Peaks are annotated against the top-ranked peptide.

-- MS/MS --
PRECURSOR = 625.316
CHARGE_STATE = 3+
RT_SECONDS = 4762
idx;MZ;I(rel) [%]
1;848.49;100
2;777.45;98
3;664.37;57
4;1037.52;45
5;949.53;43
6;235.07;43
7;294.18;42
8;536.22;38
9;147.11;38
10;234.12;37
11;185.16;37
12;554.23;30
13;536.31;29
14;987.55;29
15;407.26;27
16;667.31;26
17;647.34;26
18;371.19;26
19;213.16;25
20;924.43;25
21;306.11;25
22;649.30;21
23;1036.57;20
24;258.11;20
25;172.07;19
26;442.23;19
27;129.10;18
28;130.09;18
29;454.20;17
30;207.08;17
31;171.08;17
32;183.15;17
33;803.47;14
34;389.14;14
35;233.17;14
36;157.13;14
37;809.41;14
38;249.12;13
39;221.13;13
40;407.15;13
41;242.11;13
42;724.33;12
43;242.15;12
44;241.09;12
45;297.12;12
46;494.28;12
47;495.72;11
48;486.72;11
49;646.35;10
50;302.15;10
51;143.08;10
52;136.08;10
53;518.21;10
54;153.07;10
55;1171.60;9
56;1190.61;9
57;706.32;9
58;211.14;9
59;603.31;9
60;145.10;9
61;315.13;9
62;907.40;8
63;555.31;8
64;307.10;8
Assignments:
147.11  y1
294.18  y2
407.26  y3
536.31  y4
664.37  y5
777.45  y6
848.49  y7
949.53  y8
1036.57  y9
235.07  b2
306.11  b3
407.15  b4
554.23  b5
667.31  b6
724.33  b7
129.10  y1-H2O
130.09  y1-NH3
646.35  y5-H2O
647.34  y5-NH3
1190.61  y11-NH3
171.08  b2-CH4SO
242.11  b3-CH4SO
536.22  b5-H2O
603.31  b6-CH4SO
649.30  b6-H2O
706.32  b7-H2O
907.40  b9-H2O
207.08  a2
172.07  int GN
221.13  int TF-CO
242.15  int IQ
249.12  int TF
258.11  int QE
371.19  int IQE
442.23  int AIQE
Best hit: M[Oxidation]SATFIGNSTAIQELFK (leaning); else M[Dioxidation]AATFIGNSTAIQELFK (doubtful)
Measured neutral mass: 1872.926 Da

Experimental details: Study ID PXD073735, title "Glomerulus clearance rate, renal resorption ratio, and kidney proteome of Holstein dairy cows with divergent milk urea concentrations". The sample is from Bos taurus. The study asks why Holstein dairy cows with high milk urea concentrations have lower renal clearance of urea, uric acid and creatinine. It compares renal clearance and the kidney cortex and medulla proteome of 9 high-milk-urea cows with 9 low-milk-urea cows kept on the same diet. Sample conditions: strain: German Holstein; material: kidney cortex and medulla; medium: total mixed ration, 15% crude protein. Digestion protease: trypsin. MS used: Q Exactive HF.